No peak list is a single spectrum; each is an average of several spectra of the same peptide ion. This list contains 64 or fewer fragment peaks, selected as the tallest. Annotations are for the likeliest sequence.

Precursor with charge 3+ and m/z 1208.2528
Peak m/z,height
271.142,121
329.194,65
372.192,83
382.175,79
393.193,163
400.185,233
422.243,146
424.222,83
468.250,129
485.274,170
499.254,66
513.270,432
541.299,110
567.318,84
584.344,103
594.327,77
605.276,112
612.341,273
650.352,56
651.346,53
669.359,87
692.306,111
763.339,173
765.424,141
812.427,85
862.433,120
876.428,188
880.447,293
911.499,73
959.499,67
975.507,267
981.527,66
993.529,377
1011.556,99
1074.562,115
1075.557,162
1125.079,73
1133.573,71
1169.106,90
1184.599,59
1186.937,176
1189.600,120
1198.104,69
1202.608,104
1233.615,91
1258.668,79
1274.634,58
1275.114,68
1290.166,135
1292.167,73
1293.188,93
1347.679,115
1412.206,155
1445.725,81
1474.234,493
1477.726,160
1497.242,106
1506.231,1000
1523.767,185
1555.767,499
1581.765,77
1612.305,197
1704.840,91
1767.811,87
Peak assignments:
| m/z | ion |
|---|---|
| 393.19 | y3 +AM[+15.9949]R |
| 605.28 | y5 +PD |
| 692.31 | y6 +S |
| 763.34 | y7 +A |
| 382.18 | y7²⁺ |
| 876.43 | y8 +I |
| 975.51 | y9 +V |
| 1074.56 | y10 +V |
| 1189.60 | y11 +D |
| 1133.57 | y20²⁺ |
| 1198.10 | y21²⁺ +E |
| 1233.62 | y22²⁺ +A |
| 1290.17 | y23²⁺ +L |
| 1347.68 | y24²⁺ +D |
| 1412.21 | y25²⁺ +E |
| 1477.73 | y26²⁺ +M |
| 1506.23 | y27²⁺ +G |
| 1555.77 | y28²⁺ +V |
| 1612.31 | y29²⁺ +L |
| 1184.60 | y33³⁺ |
| 271.14 | b4 |
| 400.19 | b5 +E |
| 513.27 | b6 +L |
| 612.34 | b7 +V |
| 669.36 | b8 +G |
| 1275.11 | b24²⁺ |
| 329.19 | y3-CH4SO |
| 812.43 | y8-CH4SO |
| 911.50 | y9-CH4SO |
| 1125.08 | y20-NH3²⁺ |
| 1445.73 | y26-CH4SO²⁺ |
| 1474.23 | y27-CH4SO²⁺ |
| 1497.24 | y27-H2O²⁺ |
| 1523.77 | y28-CH4SO²⁺ |
| 1767.81 | y33-NH3²⁺ |
| 594.33 | b7-H2O |
| 651.35 | b8-H2O |
| 1581.77 | b16-NH3 |
| 372.19 | a5 |
| 485.27 | a6 |
| 584.34 | a7 |
| 1186.94 | prec-CH4SO³⁺ |
| 1202.61 | prec-NH3³⁺ |
Possible identities: {"AAGAELVGMEDLAEQIKKGEMN[+0.9840]FDVVIASPDAM[+15.9949]R": 0.90, "AAGAELVGMEDLAEQ[+0.9840]IKKGEMNFDVVIASPDAM[+15.9949]R": 0.10}
Theoretical neutral mass: 3621.7365 Da | Matched intensity: 74%

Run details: Sampled organism(s): Escherichia coli. Fragmentation technique: HCD.